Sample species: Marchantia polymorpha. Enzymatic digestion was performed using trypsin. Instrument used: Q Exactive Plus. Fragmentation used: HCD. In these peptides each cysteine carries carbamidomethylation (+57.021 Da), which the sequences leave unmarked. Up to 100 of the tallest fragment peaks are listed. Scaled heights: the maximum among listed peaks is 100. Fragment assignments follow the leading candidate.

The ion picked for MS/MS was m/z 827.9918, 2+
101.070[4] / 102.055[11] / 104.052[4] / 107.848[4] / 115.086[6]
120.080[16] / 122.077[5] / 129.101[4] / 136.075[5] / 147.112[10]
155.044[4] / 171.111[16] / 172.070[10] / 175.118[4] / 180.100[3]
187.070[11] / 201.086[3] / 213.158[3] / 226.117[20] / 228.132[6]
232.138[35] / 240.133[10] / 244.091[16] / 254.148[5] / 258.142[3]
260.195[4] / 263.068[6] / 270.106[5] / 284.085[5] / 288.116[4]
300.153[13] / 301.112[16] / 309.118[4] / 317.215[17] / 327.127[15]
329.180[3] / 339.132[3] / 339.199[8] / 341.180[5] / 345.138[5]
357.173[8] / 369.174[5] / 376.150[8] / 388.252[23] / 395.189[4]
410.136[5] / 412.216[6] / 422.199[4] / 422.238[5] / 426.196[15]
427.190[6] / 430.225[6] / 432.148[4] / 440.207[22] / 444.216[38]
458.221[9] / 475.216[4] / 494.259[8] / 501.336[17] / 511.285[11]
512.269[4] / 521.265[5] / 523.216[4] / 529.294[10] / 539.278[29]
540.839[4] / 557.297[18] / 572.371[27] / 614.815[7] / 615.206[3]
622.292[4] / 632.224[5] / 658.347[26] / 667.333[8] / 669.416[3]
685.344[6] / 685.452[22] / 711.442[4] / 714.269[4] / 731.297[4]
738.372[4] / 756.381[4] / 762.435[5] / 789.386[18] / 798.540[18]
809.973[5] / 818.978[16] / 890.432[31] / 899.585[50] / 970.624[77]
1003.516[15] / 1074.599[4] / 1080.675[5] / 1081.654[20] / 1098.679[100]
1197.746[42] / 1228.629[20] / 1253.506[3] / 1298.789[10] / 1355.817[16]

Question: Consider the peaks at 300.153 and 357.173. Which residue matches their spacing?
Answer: Observed 57.020, residue mass 57.021, matched to glycine (G).

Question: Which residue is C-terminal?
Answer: K = lysine.

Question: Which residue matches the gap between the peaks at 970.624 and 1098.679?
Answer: The residue mass of glutamine (Q) is 128.059, which matches the gap of 128.055.

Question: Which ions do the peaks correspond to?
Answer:
y(1)+ +K: 147.112
y(2)+ +L: 260.195
y(3)+ +G: 317.215
y(4)+ +A: 388.252
y(5)+ +L: 501.336
y(6)+ +A: 572.371
y(7)+ +L: 685.452
y(8)+ +L: 798.540
y(9)+ +T: 899.585
y(10)+ +A: 970.624
y(11)+ +Q: 1098.679
y(12)+ +V: 1197.746
y(13)+ +T: 1298.789
y(14)+ +G: 1355.817
b(2)+ +LG: 171.111
b(3)+ +E: 300.153
b(4)+ +G: 357.173
b(5)+ +T: 458.221
b(7)+ +VQ: 685.344
b(8)+ +A: 756.381
y(1)-H2O+: 129.101
y(11)-H2O+: 1080.675
y(11)-NH3+: 1081.654
y(11)-H2O++: 540.839
y(16)-H2O++: 762.435
b(5)-H2O+: 440.207
b(6)-H2O+: 539.278
b(7)-H2O+: 667.333
b(8)-H2O+: 738.372
a(4)+: 329.180
a(5)+: 430.225
p-H2O++: 818.978
int. GE: 187.070
int. VQ: 228.132
int. GTV-H2O: 240.133
int. GEG: 244.091
int. GTV: 258.142
int. EGT-H2O: 270.106
int. EGT: 288.116
int. GEGT: 345.138
imm. Q: 101.070
imm. E: 102.055

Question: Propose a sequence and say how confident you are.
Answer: LGEGTVQATLLALAGLK (secure)

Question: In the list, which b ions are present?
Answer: b2, b3, b4, b5, b7 and b8.

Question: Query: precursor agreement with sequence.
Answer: Theory gives m/z 827.9905; the error is then +1.5 ppm.

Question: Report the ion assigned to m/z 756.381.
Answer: That's b(8)+ at m/z 756.381, in other words the first 8 residues (LGEGTVQA), charge 1+.